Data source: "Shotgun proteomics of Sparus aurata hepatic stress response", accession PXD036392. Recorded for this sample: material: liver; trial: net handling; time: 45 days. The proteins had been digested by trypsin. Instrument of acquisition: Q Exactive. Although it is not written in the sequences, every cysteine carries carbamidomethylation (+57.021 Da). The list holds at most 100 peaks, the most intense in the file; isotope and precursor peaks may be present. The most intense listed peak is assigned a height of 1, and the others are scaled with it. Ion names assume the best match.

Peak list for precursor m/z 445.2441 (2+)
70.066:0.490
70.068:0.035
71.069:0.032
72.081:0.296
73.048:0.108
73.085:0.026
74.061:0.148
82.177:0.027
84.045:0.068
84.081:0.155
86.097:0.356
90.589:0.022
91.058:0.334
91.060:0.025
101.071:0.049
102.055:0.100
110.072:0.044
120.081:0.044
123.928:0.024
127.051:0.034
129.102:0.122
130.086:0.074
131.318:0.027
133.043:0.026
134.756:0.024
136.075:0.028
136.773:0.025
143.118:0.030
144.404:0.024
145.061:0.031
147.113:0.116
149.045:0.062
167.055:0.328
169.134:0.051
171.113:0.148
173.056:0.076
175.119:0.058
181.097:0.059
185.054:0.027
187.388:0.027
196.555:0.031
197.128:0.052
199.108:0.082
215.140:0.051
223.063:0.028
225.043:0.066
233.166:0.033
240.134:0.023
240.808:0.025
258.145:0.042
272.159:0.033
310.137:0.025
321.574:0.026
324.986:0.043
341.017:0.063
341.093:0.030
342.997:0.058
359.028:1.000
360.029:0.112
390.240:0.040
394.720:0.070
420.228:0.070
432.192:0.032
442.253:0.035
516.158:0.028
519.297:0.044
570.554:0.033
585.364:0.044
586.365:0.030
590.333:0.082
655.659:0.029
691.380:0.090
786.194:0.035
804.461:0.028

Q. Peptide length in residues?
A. 8 residues.

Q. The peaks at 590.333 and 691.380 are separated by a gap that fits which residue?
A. Subtraction gives 101.047, which matches the residue mass of threonine (T) (101.048).

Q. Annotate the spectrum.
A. imm P at 70.066, imm P 13C at 71.069, imm V at 72.081, imm V 13C at 73.085, a1+ at 74.061, imm K-NH3 at 84.081, imm L/I at 86.097, y1-H2O+ at 129.102, y1-NH3+ at 130.086, imm C(cam) at 133.043, y1+ at 147.113, a2+ at 171.113, b2-H2O+ at 181.097, b2+ at 199.108, a3+ at 272.159, y7++ at 394.720, y3+ at 420.228, internal-TAVC at 432.192, y4+ at 519.297, y5+ at 590.333, y6+ at 691.380

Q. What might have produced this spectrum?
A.
1. TPTAVCLK | 99%

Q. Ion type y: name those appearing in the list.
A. y1, y3, y4, y5, y6 and y7.